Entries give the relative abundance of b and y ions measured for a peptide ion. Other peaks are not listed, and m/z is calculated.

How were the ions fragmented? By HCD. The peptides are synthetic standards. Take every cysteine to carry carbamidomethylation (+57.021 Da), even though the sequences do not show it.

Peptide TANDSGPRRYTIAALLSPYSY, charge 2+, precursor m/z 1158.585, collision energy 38
(173.09, 91)(b2) (182.08, 76)(y1)
(269.11, 251)(y2) (287.14, 20)(b3)
(402.16, 44)(b4) (432.18, 112)(y3)
(489.19, 22)(b5) (529.23, 467)(y4)
(610.29, 54)(b11(2+)) (616.26, 195)(y5)
(666.84, 40)(b12(2+)) (702.35, 152)(b13(2+))
(737.87, 331)(b14(2+)) (794.42, 343)(b15(2+))
(799.37, 45)(b8) (837.45, 83)(y14(2+))
(850.96, 180)(b16(2+)) (885.98, 113)(y15(2+))
(894.47, 175)(b17(2+)) (913.47, 54)(y8)
(914.49, 99)(y16(2+)) (943.00, 106)(b18(2+))
(955.47, 32)(b9) (958.01, 1000)(y17(2+))
(1015.52, 35)(y18(2+)) (1024.53, 44)(b19(2+))
(1068.05, 75)(b20(2+)) (1072.54, 26)(y19(2+))
(1108.06, 23)(y20(2+)) (1517.80, 48)(y13)

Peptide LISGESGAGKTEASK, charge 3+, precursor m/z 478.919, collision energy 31
(147.11, 27)(y1) (227.18, 99)(b2)
(234.14, 41)(y2) (305.18, 33)(y3)
(424.73, 23)(y9(2+)) (434.22, 12)(y4)
(468.24, 125)(y10(2+)) (532.76, 42)(y11(2+))
(535.27, 29)(y5) (561.28, 114)(y12(2+))
(604.79, 1000)(y13(2+)) (661.33, 96)(y14(2+))
(720.39, 79)(y7) (791.43, 34)(y8)
(848.45, 80)(y9) (935.48, 77)(y10)

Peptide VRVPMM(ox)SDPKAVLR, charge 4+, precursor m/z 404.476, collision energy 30
(175.12, 189)(y1) (178.13, 14)(b3(2+))
(226.65, 58)(b4(2+)) (256.18, 181)(b2)
(288.20, 72)(y2) (292.17, 23)(b5(2+))
(293.71, 76)(y5(2+)) (342.23, 1000)(y6(2+))
(355.25, 619)(b3) (365.69, 74)(b6(2+))
(387.27, 88)(y3) (409.21, 11)(b7(2+))
(410.21, 36)(b11(3+)) (443.26, 82)(y8(2+))
(452.30, 15)(b4) (458.31, 650)(y4)
(505.94, 13)(y13(3+)) (516.78, 179)(y9(2+))
(582.30, 29)(y10(2+)) (583.34, 335)(b5)
(586.40, 292)(y5) (683.46, 180)(y6)
(730.37, 22)(b6) (798.48, 20)(y7)
(885.52, 15)(y8)

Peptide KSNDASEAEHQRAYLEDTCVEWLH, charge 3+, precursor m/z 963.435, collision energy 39
(156.08, 1000)(y1) (216.13, 21)(b2)
(269.16, 176)(y2) (330.18, 18)(b3)
(445.20, 44)(b4) (455.24, 38)(y3)
(584.28, 13)(y4) (603.27, 12)(b6)
(677.31, 14)(b12(2+)) (712.83, 13)(b13(2+))
(732.32, 15)(b7) (794.36, 30)(b14(2+))
(803.35, 13)(b8) (850.90, 18)(b15(2+))
(915.42, 37)(b16(2+)) (932.40, 14)(b9)
(972.94, 70)(b17(2+)) (1023.46, 25)(b18(2+))
(1103.48, 19)(b19(2+))